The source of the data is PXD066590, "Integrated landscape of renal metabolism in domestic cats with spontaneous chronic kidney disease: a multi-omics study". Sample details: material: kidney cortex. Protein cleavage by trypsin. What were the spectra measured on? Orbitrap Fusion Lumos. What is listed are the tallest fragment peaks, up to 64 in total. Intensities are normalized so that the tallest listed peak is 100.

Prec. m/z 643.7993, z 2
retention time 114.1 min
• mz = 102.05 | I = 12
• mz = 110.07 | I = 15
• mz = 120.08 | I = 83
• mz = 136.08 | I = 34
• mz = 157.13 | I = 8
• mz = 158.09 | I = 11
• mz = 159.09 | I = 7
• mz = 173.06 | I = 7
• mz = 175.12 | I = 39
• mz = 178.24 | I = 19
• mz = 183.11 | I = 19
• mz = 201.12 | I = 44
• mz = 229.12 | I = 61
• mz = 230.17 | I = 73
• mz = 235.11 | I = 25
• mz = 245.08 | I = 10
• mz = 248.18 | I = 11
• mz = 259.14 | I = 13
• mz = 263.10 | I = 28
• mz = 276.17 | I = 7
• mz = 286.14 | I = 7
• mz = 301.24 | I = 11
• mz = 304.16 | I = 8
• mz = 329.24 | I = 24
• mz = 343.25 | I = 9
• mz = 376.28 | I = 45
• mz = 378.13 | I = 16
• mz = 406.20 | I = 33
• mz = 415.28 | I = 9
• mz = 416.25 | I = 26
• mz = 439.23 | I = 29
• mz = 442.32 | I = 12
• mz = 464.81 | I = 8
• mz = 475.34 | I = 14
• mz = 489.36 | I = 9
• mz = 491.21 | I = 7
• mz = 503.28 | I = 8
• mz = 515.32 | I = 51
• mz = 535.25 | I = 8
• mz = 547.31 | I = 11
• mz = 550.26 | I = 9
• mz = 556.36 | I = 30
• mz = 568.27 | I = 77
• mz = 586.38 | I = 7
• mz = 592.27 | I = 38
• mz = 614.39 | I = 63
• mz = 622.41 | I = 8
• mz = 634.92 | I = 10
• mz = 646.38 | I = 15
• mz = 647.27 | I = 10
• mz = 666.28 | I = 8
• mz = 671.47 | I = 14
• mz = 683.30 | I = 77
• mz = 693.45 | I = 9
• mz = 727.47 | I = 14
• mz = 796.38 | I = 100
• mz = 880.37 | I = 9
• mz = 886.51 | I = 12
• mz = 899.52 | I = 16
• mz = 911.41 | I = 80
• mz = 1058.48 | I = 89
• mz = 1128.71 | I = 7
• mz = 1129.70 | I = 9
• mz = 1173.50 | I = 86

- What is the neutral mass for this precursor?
  That works out to 1285.584 Da: (m/z − 1.00728) × 2.

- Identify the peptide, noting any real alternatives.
  IDFDLDEYTR, probability 99%

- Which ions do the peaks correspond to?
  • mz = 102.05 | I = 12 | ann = imm. E
• mz = 110.07 | I = 15 | ann = ?
• mz = 120.08 | I = 83 | ann = imm. F
• mz = 136.08 | I = 34 | ann = imm. Y
• mz = 157.13 | I = 8 | ann = ?
• mz = 158.09 | I = 11 | ann = y1-NH3
• mz = 159.09 | I = 7 | ann = ?
• mz = 173.06 | I = 7 | ann = ?
• mz = 175.12 | I = 39 | ann = y1
• mz = 178.24 | I = 19 | ann = ?
• mz = 183.11 | I = 19 | ann = ?
• mz = 201.12 | I = 44 | ann = a2
• mz = 229.12 | I = 61 | ann = b2
• mz = 230.17 | I = 73 | ann = ?
• mz = 235.11 | I = 25 | ann = internal DF-CO
• mz = 245.08 | I = 10 | ann = internal DE
• mz = 248.18 | I = 11 | ann = ?
• mz = 259.14 | I = 13 | ann = y2-NH3
• mz = 263.10 | I = 28 | ann = internal DF
• mz = 276.17 | I = 7 | ann = y2
• mz = 286.14 | I = 7 | ann = ?
• mz = 301.24 | I = 11 | ann = ?
• mz = 304.16 | I = 8 | ann = ?
• mz = 329.24 | I = 24 | ann = ?
• mz = 343.25 | I = 9 | ann = ?
• mz = 376.28 | I = 45 | ann = ?
• mz = 378.13 | I = 16 | ann = internal DFD
• mz = 406.20 | I = 33 | ann = ?
• mz = 415.28 | I = 9 | ann = ?
• mz = 416.25 | I = 26 | ann = ?
• mz = 439.23 | I = 29 | ann = y3
• mz = 442.32 | I = 12 | ann = ?
• mz = 464.81 | I = 8 | ann = ?
• mz = 475.34 | I = 14 | ann = ?
• mz = 489.36 | I = 9 | ann = ?
• mz = 491.21 | I = 7 | ann = b4
• mz = 503.28 | I = 8 | ann = ?
• mz = 515.32 | I = 51 | ann = ?
• mz = 535.25 | I = 8 | ann = ?
• mz = 547.31 | I = 11 | ann = ?
• mz = 550.26 | I = 9 | ann = y4-H2O
• mz = 556.36 | I = 30 | ann = ?
• mz = 568.27 | I = 77 | ann = y4
• mz = 586.38 | I = 7 | ann = ?
• mz = 592.27 | I = 38 | ann = ?
• mz = 614.39 | I = 63 | ann = ?
• mz = 622.41 | I = 8 | ann = ?
• mz = 634.92 | I = 10 | ann = ?
• mz = 646.38 | I = 15 | ann = ?
• mz = 647.27 | I = 10 | ann = ?
• mz = 666.28 | I = 8 | ann = y5-NH3
• mz = 671.47 | I = 14 | ann = ?
• mz = 683.30 | I = 77 | ann = y5
• mz = 693.45 | I = 9 | ann = ?
• mz = 727.47 | I = 14 | ann = ?
• mz = 796.38 | I = 100 | ann = y6
• mz = 880.37 | I = 9 | ann = ?
• mz = 886.51 | I = 12 | ann = ?
• mz = 899.52 | I = 16 | ann = ?
• mz = 911.41 | I = 80 | ann = y7
• mz = 1058.48 | I = 89 | ann = y8
• mz = 1128.71 | I = 7 | ann = ?
• mz = 1129.70 | I = 9 | ann = ?
• mz = 1173.50 | I = 86 | ann = y9

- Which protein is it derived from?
  Cytosolic non-specific dipeptidase (CNDP2, A0ABI7X4T6), residues 280 to 289.

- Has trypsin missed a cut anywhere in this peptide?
  None were missed.

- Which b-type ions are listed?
  b2 and b4.

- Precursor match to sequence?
  m/z calculated: 643.7986. Resulting error: +1.1 ppm.